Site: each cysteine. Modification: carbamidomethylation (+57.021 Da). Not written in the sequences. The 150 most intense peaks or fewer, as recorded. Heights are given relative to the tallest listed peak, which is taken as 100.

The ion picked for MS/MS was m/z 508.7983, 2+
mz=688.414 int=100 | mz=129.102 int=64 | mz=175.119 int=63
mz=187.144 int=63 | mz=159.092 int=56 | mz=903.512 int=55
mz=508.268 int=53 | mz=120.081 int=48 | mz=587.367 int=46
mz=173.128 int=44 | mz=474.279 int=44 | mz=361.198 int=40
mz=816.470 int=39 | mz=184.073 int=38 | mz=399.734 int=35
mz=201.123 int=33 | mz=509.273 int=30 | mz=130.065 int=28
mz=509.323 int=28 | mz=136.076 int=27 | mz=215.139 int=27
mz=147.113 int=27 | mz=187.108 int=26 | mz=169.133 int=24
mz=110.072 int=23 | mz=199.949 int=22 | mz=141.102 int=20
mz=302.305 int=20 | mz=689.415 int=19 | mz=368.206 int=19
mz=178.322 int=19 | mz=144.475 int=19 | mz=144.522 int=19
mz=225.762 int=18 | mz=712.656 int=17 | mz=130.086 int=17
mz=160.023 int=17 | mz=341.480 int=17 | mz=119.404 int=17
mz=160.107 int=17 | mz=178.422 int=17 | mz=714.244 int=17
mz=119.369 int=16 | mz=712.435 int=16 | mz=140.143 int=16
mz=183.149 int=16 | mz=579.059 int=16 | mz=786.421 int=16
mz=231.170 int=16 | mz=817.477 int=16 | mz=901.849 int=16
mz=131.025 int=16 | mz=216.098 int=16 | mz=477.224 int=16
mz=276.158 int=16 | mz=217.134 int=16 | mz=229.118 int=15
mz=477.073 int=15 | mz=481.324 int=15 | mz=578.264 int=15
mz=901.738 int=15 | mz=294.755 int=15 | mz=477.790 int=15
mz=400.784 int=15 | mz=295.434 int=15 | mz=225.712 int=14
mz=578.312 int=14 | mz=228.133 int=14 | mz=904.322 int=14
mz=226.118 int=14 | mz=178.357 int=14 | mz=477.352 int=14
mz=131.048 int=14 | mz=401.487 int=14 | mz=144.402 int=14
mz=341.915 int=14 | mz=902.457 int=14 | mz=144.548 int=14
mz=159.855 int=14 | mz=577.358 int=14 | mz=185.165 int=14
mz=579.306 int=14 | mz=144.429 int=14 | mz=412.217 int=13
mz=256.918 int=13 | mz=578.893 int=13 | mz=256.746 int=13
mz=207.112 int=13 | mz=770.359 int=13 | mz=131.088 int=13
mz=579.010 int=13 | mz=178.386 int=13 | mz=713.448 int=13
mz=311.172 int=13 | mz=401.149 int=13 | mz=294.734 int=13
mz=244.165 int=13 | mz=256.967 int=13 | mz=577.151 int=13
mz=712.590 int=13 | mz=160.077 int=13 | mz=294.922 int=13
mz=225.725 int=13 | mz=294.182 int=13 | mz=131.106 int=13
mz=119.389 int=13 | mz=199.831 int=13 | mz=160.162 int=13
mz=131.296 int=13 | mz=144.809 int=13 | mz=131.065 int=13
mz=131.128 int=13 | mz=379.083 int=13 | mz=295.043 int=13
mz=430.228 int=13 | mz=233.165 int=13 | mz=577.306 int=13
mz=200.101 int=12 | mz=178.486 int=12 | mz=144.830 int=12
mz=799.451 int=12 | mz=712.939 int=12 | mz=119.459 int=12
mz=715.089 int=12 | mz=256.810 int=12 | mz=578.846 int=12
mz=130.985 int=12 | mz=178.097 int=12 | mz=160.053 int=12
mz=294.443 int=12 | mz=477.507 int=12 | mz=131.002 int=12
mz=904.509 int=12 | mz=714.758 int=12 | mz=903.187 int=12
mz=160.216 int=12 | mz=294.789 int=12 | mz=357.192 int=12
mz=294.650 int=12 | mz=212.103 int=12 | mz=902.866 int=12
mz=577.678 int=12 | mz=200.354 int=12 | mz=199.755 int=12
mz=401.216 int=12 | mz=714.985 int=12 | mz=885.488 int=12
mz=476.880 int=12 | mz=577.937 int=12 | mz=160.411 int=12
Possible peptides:
1. LSQTLLWR, 99%
Mods: none
Molecular formula: C47H77N13O12
Calculated monoisotopic mass: 1015.5815 Da
Mass error: +0.6 ppm
Share of listed intensity explained: 24%
Backbone bonds with an ion: 7 of 7
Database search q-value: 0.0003
Measured neutral mass: 1015.582 Da
Stretches of unproven order: none
Peak assignments: 688.41 y5+, 175.12 y1+, 159.09 imm. W, 903.51 y7+, 587.37 y4+, 173.13 a2+, 474.28 y3+, 361.20 y2+, 816.47 y6+, 399.73 y6-H2O++, 201.12 b2+, 689.42 y5+ iso1, 817.48 y6+ iso1, 412.22 b4-H2O+, 311.17 b3-H2O+, 294.18 y4++, 430.23 b4+, 799.45 y6-NH3+, 904.51 y7+ iso1, 885.49 y7-H2O+

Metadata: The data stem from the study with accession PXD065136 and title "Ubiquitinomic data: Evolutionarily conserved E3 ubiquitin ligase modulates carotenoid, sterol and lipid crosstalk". Species of origin: Phaffia rhodozyma. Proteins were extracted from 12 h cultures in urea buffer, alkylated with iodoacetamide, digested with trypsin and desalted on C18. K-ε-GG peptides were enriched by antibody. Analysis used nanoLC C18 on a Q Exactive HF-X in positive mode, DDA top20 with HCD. Protein digestion was performed with trypsin. Recorded with HCD fragmentation (instrument: Q Exactive HF-X).